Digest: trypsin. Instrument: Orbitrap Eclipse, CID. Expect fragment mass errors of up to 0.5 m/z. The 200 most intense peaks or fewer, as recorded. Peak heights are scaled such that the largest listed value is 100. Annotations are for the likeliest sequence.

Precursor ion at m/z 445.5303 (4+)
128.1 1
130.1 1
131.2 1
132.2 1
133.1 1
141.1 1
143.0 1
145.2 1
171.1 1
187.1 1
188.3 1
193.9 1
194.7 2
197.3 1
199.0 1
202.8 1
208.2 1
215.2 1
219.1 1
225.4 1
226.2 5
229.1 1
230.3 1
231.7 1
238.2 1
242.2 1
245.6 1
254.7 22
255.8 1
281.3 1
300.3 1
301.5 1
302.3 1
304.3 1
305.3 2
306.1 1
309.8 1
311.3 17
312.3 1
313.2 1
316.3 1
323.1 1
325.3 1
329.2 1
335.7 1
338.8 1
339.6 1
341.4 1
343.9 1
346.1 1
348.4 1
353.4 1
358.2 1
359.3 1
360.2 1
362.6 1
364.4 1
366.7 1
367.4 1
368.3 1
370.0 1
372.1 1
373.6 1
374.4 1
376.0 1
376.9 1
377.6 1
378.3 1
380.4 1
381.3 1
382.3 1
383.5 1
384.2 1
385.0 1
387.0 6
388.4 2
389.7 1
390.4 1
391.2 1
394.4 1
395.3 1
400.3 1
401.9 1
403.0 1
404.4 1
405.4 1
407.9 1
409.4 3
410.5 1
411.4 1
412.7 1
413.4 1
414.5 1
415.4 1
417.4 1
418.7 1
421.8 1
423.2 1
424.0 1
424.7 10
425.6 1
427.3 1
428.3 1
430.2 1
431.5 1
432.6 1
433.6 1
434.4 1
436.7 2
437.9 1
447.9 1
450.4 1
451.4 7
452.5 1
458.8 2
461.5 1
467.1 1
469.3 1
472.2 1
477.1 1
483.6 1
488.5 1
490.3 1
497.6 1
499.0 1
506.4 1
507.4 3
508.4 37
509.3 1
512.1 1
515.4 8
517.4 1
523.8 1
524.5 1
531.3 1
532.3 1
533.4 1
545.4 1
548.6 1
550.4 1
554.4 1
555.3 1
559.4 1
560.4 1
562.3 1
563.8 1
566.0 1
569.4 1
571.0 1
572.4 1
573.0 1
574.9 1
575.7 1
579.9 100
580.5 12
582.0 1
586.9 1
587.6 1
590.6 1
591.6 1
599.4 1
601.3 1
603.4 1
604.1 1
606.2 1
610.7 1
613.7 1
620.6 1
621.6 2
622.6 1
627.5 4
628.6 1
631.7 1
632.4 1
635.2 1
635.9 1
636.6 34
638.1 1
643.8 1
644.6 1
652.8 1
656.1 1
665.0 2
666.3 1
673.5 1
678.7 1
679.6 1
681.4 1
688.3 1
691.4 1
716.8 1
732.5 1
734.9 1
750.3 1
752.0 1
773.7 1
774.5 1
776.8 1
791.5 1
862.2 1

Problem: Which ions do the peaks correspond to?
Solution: 226.2 [y1++]; 254.7 [y2++]; 311.3 [y3++]; 451.4 [y1]; 452.5 [y1 M+1]; 458.8 [b6++]; 508.4 [y2]; 509.3 [y2 M+1]; 515.4 [b7++]; 579.9 [b8++]; 627.5 [b9-H2O++]; 636.6 [b9++]

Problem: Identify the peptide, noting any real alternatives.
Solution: [+304.2071]-VADRLGLELGK[+304.2071], 99%

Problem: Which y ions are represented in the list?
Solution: y1, y2 and y3.

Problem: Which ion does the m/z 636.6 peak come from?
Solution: The signal at m/z 636.6 corresponds to b9++, namely the first 9 residues (VADRLGLEL), charge 2+.